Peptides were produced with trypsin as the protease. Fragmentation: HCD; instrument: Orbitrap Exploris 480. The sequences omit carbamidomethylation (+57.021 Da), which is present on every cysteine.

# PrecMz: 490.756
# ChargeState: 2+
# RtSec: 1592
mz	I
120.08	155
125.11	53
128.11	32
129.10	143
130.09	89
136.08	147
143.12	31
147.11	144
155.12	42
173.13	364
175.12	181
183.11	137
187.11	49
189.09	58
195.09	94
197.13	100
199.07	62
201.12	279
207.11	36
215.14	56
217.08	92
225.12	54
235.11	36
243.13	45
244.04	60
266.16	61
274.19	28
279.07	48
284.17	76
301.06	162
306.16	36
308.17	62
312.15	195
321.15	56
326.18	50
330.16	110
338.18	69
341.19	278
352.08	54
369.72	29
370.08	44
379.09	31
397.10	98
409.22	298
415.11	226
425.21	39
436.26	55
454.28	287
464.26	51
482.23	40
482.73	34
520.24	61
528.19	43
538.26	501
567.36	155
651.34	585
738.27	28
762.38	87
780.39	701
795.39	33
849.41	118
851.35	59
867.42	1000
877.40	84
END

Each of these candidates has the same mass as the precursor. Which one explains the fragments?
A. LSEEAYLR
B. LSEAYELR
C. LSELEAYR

The answer is C, LSELEAYR. Matching the b and y ions to the spectrum gives 7 for A, 7 for B and 10 for C.

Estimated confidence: 0.99
Ion assignments: 136.08 [immonium Y], 173.13 [a2], 175.12 [y1], 183.11 [b2-H2O], 189.09 [int SE-CO], 199.07 [int SE-H2O], 201.12 [b2], 207.11 [int AY-CO], 215.14 [int EL-CO], 217.08 [int SE], 225.12 [int EL-H2O], 235.11 [int AY], 243.13 [int EL], 312.15 [b3-H2O], 321.15 [y2-NH3], 326.18 [y5(2+)], 330.16 [b3], 338.18 [y2], 409.22 [y3], 425.21 [y7-H2O(2+)], 538.26 [y4], 651.34 [y5], 762.38 [y6-H2O], 780.39 [y6], 849.41 [y7-H2O], 867.42 [y7]